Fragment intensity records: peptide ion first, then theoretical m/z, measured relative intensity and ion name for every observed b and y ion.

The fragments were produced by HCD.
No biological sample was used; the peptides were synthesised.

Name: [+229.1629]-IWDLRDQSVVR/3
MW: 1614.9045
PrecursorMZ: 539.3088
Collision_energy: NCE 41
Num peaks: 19
175.119 450 y1
274.187 50 y2
343.254 240 b1
373.256 30 y3
430.241 30 y7²⁺
457.276 20 b5²⁺
460.288 100 y4
486.783 999 y8²⁺
514.790 40 b6²⁺
529.334 110 b2
544.296 10 y9²⁺
578.819 40 b7²⁺
588.346 190 y5
622.335 110 b8²⁺
637.336 30 y10²⁺
644.361 759 b3
671.869 40 b9²⁺
703.373 220 y6
757.445 40 b4

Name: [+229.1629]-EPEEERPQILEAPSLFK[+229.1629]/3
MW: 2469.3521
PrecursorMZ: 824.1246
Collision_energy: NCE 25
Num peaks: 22
359.213 559 b1
376.276 110 y1
410.760 80 y5²⁺
500.251 200 b6²⁺
523.344 100 y2
585.308 100 b3
714.351 390 b4
725.891 40 b10²⁺
790.412 400 b11²⁺
814.490 190 y12²⁺
820.513 310 y5
825.930 290 b12²⁺
843.393 110 b5
879.012 719 y13²⁺
891.550 200 y6
917.973 60 b14²⁺
943.533 210 y14²⁺
974.515 100 b15²⁺
1020.593 90 y7
1048.049 170 b16²⁺
1056.581 999 y16²⁺
1471.872 100 y11

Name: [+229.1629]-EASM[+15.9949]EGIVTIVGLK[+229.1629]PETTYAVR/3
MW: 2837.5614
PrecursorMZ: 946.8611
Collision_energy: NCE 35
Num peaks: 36
175.119 370 y1
274.187 40 y2
345.224 30 y3
359.213 270 b1
430.250 220 b2
508.288 50 y4
517.282 180 b3
609.336 70 y5
647.372 130 y9²⁺
664.317 70 b4
703.914 110 y10²⁺
710.383 180 y6
732.425 280 y11²⁺
781.959 160 y12²⁺
793.360 80 b5
838.501 140 y13²⁺
839.426 30 y7
850.381 290 b6
889.025 120 y14²⁺
936.479 999 y8
938.559 140 y15²⁺
952.052 90 b14²⁺
963.465 250 b7
1023.612 60 y17²⁺
1062.534 70 b8
1088.133 40 y18²⁺
1163.582 70 b9
1293.736 200 y9
1375.734 50 b11
1406.820 110 y10
1463.842 579 y11
1545.840 40 b13
1562.910 360 y12
1675.994 80 y13
1777.042 160 y14
1876.110 60 y15

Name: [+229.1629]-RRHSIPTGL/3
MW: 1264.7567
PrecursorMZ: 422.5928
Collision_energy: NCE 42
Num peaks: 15
132.102 999 y1
189.123 400 y2
271.690 90 b2²⁺
290.171 40 y3
340.219 120 b3²⁺
383.735 729 b4²⁺
386.271 90 b1
387.224 40 y4
440.277 290 b5²⁺
488.804 80 b6²⁺
539.328 90 b7²⁺
542.372 60 b2
567.838 30 b8²⁺
679.431 30 b3
766.463 40 b4

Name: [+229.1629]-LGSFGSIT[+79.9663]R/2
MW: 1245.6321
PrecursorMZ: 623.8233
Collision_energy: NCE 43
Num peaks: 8
175.119 959 y1
343.254 999 b1
400.276 330 b2
487.308 579 b3
634.376 340 b4
691.398 649 b5
778.430 679 b6
891.514 60 b7

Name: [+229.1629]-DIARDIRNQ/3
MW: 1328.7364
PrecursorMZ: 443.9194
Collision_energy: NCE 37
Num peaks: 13
343.213 140 b4²⁺
345.197 999 b1
400.727 809 b5²⁺
417.220 440 y3
436.738 110 y7²⁺
457.269 130 b6²⁺
458.281 759 b2
493.281 719 y8²⁺
529.318 430 b3
530.305 659 y4
645.331 529 y5
800.446 40 b5
872.470 40 y7